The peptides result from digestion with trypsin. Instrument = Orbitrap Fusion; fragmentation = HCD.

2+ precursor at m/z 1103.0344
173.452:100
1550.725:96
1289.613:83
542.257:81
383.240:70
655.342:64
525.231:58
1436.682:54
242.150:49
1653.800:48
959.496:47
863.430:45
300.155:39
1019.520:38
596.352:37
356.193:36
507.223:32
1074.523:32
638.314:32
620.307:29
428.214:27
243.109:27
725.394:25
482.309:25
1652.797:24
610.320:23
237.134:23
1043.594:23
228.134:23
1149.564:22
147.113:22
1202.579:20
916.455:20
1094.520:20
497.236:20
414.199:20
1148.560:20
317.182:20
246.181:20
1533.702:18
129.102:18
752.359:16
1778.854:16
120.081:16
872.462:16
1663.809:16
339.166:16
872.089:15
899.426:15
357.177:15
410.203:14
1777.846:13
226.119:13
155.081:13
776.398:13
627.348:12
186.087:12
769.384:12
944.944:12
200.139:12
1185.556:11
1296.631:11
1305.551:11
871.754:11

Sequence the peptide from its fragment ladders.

Precursor m/z 1103.0344, charge 2+, neutral mass 2204.054 Da.

The y ladder begins at 19.018 (water plus a proton) and is read from the C-terminus:
y1 147.113: +128.095 = K
y2 246.181: +99.068 = V
y3 383.240: +137.059 = H
y4 482.309: +99.069 = V
y5 596.352: +114.043 = N
y6 725.394: +129.042 = E
y7 872.462: +147.068 = F
y8 959.496: +87.034 = S
y9 1074.523: +115.027 = D
y10 1202.579: +128.056 = Q
y11 1289.613: +87.034 = S
y12 1436.682: +147.069 = F
y13 1550.725: +114.043 = N
y14 1663.809: +113.084 = L/I
y15 1777.846: +114.037 = N
Interval from the last y ion to the full peptide (MH+): 427.22 = a gap of unknown composition

From a start of one proton (1.007), the b ions read from the N-terminal end:
b ion 300.155: +299.148 = a gap, perhaps L/I + W
b ion 428.214: +128.059 = Q
b ion 542.257: +114.043 = N
b ion 655.342: +113.085 = L/I
b ion 769.384: +114.042 = N
b ion 916.455: +147.071 = F

Putting the steps together: (299.148 Da)QNLNFSQDSFENVHVK. This is not a full sequence. Leu and Ile weigh the same, so both are written L.

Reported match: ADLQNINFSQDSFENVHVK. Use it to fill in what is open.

ADL accounts for the 299.148 gap (calc. 299.148).
The whole peptide comes to 2204.050 Da, against 2204.054 measured.

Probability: 99%
Fragment ions: 120.081 imm F, 129.102 y1-H2O, 147.113 y1, 200.139 int NI-CO, 228.134 int NI, 237.134 int VH, 242.150 int LQ, 243.109 int QN, 246.181 y2, 300.155 b3, 356.193 int LQN, 357.177 int DLQ, 383.240 y3, 410.203 b4-H2O, 428.214 b4, 482.309 y4, 525.231 b5-NH3, 542.257 b5, 596.352 y5, 627.348 a6, 638.314 b6-NH3, 655.342 b6, 725.394 y6, 752.359 b7-NH3, 769.384 b7, 872.462 y7, 899.426 b8-NH3, 916.455 b8, 944.944 y16-NH3++, 959.496 y8, 1074.523 y9, 1094.520 precursor-NH3++, 1185.556 y10-NH3, 1202.579 y10, 1289.613 y11, 1436.682 y12, 1533.702 y13-NH3, 1550.725 y13, 1663.809 y14, 1777.846 y15, 1778.854 y15 13C